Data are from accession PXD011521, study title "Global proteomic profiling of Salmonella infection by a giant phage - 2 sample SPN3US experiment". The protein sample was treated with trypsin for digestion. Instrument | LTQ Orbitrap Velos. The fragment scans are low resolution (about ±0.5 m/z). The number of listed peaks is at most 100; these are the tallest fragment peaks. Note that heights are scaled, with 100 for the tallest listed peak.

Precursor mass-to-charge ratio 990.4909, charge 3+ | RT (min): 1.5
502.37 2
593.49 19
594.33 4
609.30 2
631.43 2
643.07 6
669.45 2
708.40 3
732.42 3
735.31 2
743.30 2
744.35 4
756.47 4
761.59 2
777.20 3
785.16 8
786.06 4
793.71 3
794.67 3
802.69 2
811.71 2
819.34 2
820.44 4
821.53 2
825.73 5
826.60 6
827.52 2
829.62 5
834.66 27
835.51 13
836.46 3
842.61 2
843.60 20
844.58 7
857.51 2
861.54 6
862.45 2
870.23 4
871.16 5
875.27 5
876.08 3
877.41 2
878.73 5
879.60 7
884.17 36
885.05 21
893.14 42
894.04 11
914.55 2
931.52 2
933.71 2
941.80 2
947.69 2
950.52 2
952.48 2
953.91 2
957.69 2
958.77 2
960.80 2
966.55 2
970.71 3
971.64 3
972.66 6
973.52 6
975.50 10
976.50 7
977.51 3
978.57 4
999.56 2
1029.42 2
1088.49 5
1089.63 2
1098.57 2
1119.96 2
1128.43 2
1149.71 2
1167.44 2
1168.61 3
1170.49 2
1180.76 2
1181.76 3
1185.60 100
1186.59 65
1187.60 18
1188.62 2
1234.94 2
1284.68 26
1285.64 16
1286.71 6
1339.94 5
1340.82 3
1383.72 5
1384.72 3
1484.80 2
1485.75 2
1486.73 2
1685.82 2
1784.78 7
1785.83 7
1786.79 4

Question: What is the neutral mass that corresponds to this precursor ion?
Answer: The expression (m/z − 1.00728) × 3 evaluates to 2968.451 Da.

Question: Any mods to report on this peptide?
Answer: No, none to report.

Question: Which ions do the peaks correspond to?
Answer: y6 = 732.42; y7 +E = 861.54; y8 +N = 975.50; y9 +I = 1088.49; y11 +VP = 1284.68; y12 +V = 1383.72; y13 +T = 1484.80; b5 = 609.30; b6 +F = 756.47; b9 +DKE = 1128.43; b14 = 1685.82; b14++ = 843.60; b13-H2O++ = 785.16; b14-H2O++ = 834.66; b10++ or y10++ = 593.49; b15-H2O++ or y15-H2O++ = 884.17; y15++ or b15++ = 893.14; y10 or b10 = 1185.60; y7 isotope = 862.45; y8 isotope = 976.50; y9 isotope = 1089.63; y11 isotope = 1285.64; y12 isotope = 1384.72

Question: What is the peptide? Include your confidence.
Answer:
  YQFGLFDKEGNWTVVPINETEVVER: almost certain

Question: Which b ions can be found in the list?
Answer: b5, b6, b9 and b14.

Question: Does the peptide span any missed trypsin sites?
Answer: 1; cleavage was missed after K8.

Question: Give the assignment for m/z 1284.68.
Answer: You are looking at y11 at m/z 1284.68, which corresponds to the last 11 residues (VPINETEVVER), charge 1+.

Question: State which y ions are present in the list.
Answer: y6, y7, y8, y9, y11, y12 and y13.